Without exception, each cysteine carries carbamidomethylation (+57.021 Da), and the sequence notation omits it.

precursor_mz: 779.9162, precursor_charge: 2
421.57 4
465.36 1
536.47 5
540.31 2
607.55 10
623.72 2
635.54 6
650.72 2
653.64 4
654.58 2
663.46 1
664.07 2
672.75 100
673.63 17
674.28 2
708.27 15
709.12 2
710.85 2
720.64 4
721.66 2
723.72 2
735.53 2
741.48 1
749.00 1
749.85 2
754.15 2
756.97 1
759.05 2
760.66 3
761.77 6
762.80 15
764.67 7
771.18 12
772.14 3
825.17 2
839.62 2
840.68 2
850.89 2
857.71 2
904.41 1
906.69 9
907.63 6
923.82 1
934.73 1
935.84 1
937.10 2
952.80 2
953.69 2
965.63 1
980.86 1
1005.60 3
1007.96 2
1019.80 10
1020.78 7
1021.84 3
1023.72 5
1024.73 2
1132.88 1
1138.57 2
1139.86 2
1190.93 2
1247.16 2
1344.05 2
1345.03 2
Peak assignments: {"y3 +FVR": 421.57, "y4 +D": 536.47, "y5 +A": 607.55, "y6 +I": 720.64, "y8 +EG": 906.69, "y9 +I": 1019.80, "y13": 1344.05, "y13++": 672.75, "y14++ +A": 708.27, "b8": 653.64, "b11 +EGI": 952.80, "b12 +A": 1023.72, "y7-NH3": 760.66, "b8-H2O": 635.54, "b9-H2O": 764.67, "b12-H2O": 1005.60, "precursor-H2O++": 771.18, "b8 isotope": 654.58, "y6 isotope": 721.66, "y8 isotope": 907.63, "y9 isotope": 1020.78, "b12 isotope": 1024.73, "y13 isotope": 1345.03}
Candidate peptides:
#1 GSAPGGLIEGIADFVR [0.99]
Modifications: none | Monoisotopic mass: 1557.8151 Da | Mass error: +1.8 ppm | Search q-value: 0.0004 | Observed mass: 1557.818 Da

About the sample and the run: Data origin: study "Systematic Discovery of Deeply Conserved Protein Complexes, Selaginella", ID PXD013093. The material is from Selaginella moellendorffii. Protease for the digest: trypsin. Spectrometer: Orbitrap Fusion Lumos. Fragment tolerance: 0.5 m/z.